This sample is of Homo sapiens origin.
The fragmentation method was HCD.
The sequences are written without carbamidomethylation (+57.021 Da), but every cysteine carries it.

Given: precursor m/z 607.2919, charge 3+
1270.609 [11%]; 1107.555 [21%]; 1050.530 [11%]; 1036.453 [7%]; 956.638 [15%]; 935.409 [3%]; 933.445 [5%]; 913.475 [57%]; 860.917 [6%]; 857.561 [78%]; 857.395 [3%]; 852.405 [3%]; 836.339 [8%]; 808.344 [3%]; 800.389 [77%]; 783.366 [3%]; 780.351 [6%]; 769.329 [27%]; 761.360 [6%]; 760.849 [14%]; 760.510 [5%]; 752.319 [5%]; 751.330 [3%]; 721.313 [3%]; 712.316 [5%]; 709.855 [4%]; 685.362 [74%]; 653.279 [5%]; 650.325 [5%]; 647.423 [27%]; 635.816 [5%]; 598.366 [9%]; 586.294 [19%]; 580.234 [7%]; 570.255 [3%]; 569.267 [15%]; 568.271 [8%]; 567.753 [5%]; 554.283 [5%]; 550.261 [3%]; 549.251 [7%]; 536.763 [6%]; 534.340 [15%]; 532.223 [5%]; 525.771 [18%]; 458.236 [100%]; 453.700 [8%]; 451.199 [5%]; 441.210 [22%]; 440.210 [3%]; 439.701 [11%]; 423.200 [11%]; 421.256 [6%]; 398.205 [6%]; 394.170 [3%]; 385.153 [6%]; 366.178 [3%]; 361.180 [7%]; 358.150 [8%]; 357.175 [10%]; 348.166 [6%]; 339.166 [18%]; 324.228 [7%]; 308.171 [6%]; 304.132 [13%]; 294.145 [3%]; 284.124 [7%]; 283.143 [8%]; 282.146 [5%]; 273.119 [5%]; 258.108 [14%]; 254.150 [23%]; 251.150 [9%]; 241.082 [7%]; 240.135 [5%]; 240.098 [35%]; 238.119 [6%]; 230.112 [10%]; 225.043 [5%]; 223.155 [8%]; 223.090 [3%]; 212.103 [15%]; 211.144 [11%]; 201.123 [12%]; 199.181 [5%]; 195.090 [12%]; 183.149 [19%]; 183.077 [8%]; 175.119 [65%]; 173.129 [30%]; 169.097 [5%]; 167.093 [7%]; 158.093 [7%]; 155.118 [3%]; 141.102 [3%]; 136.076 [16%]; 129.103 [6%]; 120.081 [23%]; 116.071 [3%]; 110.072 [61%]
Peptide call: (ac)-TVCFYGHLDVQPADR, probability 0.90
Molecular formula: C80H118N22O25S
Calculated monoisotopic mass: 1818.8359 Da
Source protein: Beta-Ala-His dipeptidase (CNDP1, Q96KN2)
Position in protein: 126-140
Measured neutral mass: 1818.854 Da
Residues the ladder does not order: T1-F4, A13-D14
Peak annotations:
- y1, 175.119
- y3, 361.180
- y4, 458.236
- y5, 586.294
- y6, 685.362
- y7, 800.389
- y8, 913.475
- y9, 1050.530
- y9^2+, 525.771
- y10, 1107.555
- y10^2+, 554.283
- y11, 1270.609
- y11^2+, 635.816
- y1-NH3, 158.093
- y2-NH3, 273.119
- y4-NH3, 441.210
- y5-NH3, 569.267
- y7-NH3, 783.366
- y13-H2O^2+, 780.351
- b3-H2O, 385.153
- b4-H2O, 532.223
- a1, 116.071
- int(PA-CO), 141.102
- int(GH-CO), 167.093
- int(PA), 169.097
- int(GH), 195.090
- int(HL-CO), 223.155
- int(HL), 251.150
- int(PAD), 284.124
- int(GHL), 308.171
- int(YGH), 358.150
- int(HLD), 366.178
- int(GHLD), 423.200
- immonium H, 110.072
- immonium F, 120.081
- immonium Y, 136.076